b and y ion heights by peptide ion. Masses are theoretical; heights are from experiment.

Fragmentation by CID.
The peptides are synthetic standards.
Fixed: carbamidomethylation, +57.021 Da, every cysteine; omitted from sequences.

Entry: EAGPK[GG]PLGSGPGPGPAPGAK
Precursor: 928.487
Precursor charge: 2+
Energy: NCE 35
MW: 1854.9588
mz  relative abundance  Annotation
372.224  18  y4+
453.246  1  y11++
540.314  3  y6+
597.299  13  b5+
694.352  11  b6+
751.410  8  y9+
799.936  34  y17++
807.436  7  b7+
819.915  6  b18++
828.447  72  y18++
848.462  17  y10+
855.434  4  b19++
864.457  13  b8+
905.484  20  y11+
951.489  3  b9+
992.516  10  y12+
1008.511  3  b10+
1049.537  36  y13+
1162.585  5  b12+
1259.638  100  b13+
1484.749  9  b16+
1501.812  1  y16+
//

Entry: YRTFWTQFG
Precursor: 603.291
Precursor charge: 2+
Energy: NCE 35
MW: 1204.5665
mz  relative abundance  Annotation
223.108  20  y2+
320.172  7  b2+
351.166  5  y3+
377.687  3  b5++
421.219  2  b3+
428.211  2  b6++
452.214  21  y4+
492.240  8  b7++
521.759  4  y8++
565.775  100  b8++
568.288  15  b4+
638.293  7  y5+
754.367  49  b5+
785.362  2  y6+
855.415  18  b6+
886.409  8  y7+
983.473  66  b7+
//

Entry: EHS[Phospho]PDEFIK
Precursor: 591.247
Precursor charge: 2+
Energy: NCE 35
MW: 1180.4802
mz  relative abundance  Annotation
260.197  37  y2+
267.109  21  b2+
268.658  4  y4++
374.697  1  y6++
388.118  2  b6++
407.265  100  y3+
434.107  14  b3+
458.197  3  y7++
461.653  3  b7++
518.195  22  b8++
526.726  16  y8++
536.308  86  y4+
646.187  8  b5+
651.335  5  y5+
748.388  75  y6+
775.229  8  b6+
915.386  65  y7+
922.298  7  b7+
1035.382  22  b8+
//

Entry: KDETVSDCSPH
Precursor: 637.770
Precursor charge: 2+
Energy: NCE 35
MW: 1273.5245
mz  relative abundance  Annotation
244.129  12  b2+
253.130  32  y2+
287.148  1  b5++
340.162  7  y3+
373.172  8  b3+
388.177  2  b7++
401.163  1  y7++
468.192  1  b8++
474.219  4  b4+
500.192  81  y4+
511.708  4  b9++
516.209  2  y9++
560.235  1  b10++
573.288  42  b5+
615.219  45  y5+
660.320  11  b6+
702.251  100  y6+
775.347  77  b7+
801.320  32  y7+
902.367  30  y8+
935.378  8  b8+
1022.410  37  b9+
1031.410  25  y9+
1119.462  18  b10+
1146.437  59  y10+
//

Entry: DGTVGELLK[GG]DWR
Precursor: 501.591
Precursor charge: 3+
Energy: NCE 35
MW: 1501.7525
mz  relative abundance  Annotation
173.056  3  b2+
175.119  3  y1+
274.103  11  b3+
359.685  68  y4++
361.198  46  y2+
373.172  6  b4+
416.227  24  y5++
430.193  3  b5+
472.769  31  y6++
476.225  42  y3+
514.275  4  b9++
537.291  4  y7++
559.236  2  b6+
565.801  100  y8++
571.788  4  b10++
615.336  89  y9++
664.828  3  b11++
665.859  18  y10++
672.320  3  b7+
694.370  8  y11++
718.363  12  y4+
785.404  5  b8+
831.447  2  y5+
//

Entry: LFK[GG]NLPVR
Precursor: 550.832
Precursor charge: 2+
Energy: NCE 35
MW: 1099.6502
mz  relative abundance  Annotation
175.119  2  y1+
261.160  4  b2+
274.187  2  y2+
371.240  100  y3+
420.756  1  y6++
463.777  1  b7++
484.324  4  y4+
494.290  40  y7++
503.298  23  b3+
598.367  13  y5+
617.341  2  b4+
730.425  87  b5+
827.477  1  b6+
840.505  3  y6+
//

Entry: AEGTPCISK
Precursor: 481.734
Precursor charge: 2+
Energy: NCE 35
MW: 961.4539
mz  relative abundance  Annotation
147.113  2  y1+
201.087  35  b2+
234.145  6  y2+
258.108  3  b3+
302.660  2  y5++
347.229  1  y3+
359.156  30  b4+
381.694  5  y7++
446.216  4  y8++
507.260  1  y4+
604.312  76  y5+
616.240  2  b6+
705.360  6  y6+
729.324  5  b7+
762.381  100  y7+
816.356  8  b8+
//

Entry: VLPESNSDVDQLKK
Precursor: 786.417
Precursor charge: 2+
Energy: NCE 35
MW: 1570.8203
mz  relative abundance  Annotation
516.350  3  y4+
567.293  2  y10++
631.377  2  y5+
680.341  100  y12++
730.446  4  y6+
736.883  3  y13++
842.389  1  b8+
845.473  2  y7+
932.505  1  y8+
1046.548  2  y9+
1056.484  2  b10+
1133.580  3  y10+
1359.675  5  y12+
//

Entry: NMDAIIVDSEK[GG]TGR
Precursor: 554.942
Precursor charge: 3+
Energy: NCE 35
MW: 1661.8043
mz  relative abundance  Annotation
175.119  1  y1+
232.140  2  y2+
246.091  11  b2+
333.188  5  y3+
352.688  1  y5++
361.118  3  b3+
396.204  8  y6++
432.155  7  b4+
453.717  7  y7++
503.252  23  y8++
545.239  23  b5+
559.794  7  y9++
575.326  4  y4+
616.336  16  y10++
651.854  14  y11++
658.323  5  b6+
665.819  1  b11++
704.369  5  y5+
709.368  100  y12++
716.343  4  b12++
744.854  1  b13++
757.391  2  b7+
774.888  10  y13++
791.401  3  y6+
872.418  1  b8+
906.428  8  y7+
1005.496  3  y8+
//

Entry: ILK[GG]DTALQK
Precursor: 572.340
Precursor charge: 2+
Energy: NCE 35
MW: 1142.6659
mz  relative abundance  Annotation
227.175  8  b2+
275.171  6  y2+
388.255  7  y3+
459.293  100  y4+
469.313  39  b3+
499.287  3  b8++
515.798  71  y8++
560.340  23  y5+
584.340  6  b4+
675.367  61  y6+
685.388  3  b5+
756.425  6  b6+
869.509  11  b7+
917.505  52  y7+
997.568  21  b8+
1030.589  4  y8+
//

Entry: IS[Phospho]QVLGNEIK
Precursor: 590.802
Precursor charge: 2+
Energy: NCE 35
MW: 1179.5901
mz  relative abundance  Annotation
260.197  14  y2+
281.090  4  b2+
389.239  5  y3+
409.148  4  b3+
450.761  4  y8++
503.282  6  y4+
508.217  25  b4+
534.260  13  y9++
560.304  100  y5+
621.301  11  b5+
673.388  61  y6+
678.322  1  b6+
772.456  14  y7+
792.365  2  b7+
900.515  7  y8+
921.408  6  b8+
1034.492  5  b9+
1067.513  4  y9+
//

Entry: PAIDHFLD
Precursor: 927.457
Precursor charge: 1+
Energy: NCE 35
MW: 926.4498
mz  relative abundance  Annotation
397.208  4  b4+
531.256  19  y4+
534.267  25  b5+
646.283  10  y5+
681.336  93  b6+
759.367  8  y6+
794.420  100  b7+
830.404  3  y7+
//

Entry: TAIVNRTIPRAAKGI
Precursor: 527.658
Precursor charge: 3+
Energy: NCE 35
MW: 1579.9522
mz  relative abundance  Annotation
173.092  9  b2+
189.123  6  y2+
286.176  4  b3+
328.198  1  b6++
356.727  8  y7++
378.722  4  b7++
385.245  1  b4+
413.269  2  y8++
435.264  1  b8++
459.293  2  y5+
463.793  1  y9++
483.790  13  b9++
541.843  2  y10++
561.841  4  b10++
597.359  2  b11++
598.865  9  y11++
632.878  4  b12++
648.399  48  y12++
655.389  2  b6+
696.925  100  b13++
704.941  99  y13++
712.446  33  y7+
725.436  37  b14++
740.460  32  y14++
756.436  7  b7+
825.531  1  y8+
869.520  4  b8+
//